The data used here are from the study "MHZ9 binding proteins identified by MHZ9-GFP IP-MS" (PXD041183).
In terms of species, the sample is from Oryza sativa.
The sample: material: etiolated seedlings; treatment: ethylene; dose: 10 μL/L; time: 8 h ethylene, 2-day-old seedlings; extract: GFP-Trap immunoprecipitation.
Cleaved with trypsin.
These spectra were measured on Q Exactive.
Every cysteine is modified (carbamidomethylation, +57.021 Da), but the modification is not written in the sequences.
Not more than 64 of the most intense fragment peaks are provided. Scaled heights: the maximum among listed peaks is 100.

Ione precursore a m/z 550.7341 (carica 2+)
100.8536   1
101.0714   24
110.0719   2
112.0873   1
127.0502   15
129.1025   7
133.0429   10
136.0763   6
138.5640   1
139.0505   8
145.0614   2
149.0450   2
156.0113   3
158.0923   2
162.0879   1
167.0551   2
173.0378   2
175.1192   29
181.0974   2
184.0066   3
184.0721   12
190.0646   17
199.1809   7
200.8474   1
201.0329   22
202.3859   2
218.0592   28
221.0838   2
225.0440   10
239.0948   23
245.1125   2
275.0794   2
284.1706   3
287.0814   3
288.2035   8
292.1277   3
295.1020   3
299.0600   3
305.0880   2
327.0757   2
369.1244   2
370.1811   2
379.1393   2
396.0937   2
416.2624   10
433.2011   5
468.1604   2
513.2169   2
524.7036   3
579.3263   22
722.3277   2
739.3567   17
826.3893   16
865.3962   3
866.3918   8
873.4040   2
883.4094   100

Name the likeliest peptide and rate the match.
GCGSCYQIR
ID confidence: 0.99

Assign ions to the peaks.
883.4094 (y7); 175.1192 (y1); 218.0592 (b2); 101.0714 (Q immonium); 579.3263 (y4); 190.0646 (a2); 739.3567 (y5); 826.3893 (y6); 127.0502 (internal GS-H2O); 133.0429 (C(cam) immonium); 416.2624 (y3); 288.2035 (y2); 866.3918 (y7-NH3); 136.0763 (Y immonium); 433.2011 (y7-H2O²⁺); 865.3962 (y7-H2O); 292.1277 (internal YQ); 275.0794 (b3); 722.3277 (y5-NH3); 513.2169 (y8-H2O²⁺); 158.0923 (y1-NH3); 145.0614 (internal GS); 370.1811 (y5²⁺); 112.0873 (R-NH3 immonium)

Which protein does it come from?
Expansin-B3 (EXPB3, Q336T5), residues 92 to 100; it is shared, with other genes numbering 5.

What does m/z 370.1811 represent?
The ion at m/z 370.1811 is y5²⁺, corresponding to the last 5 residues (CYQIR), charge 2+.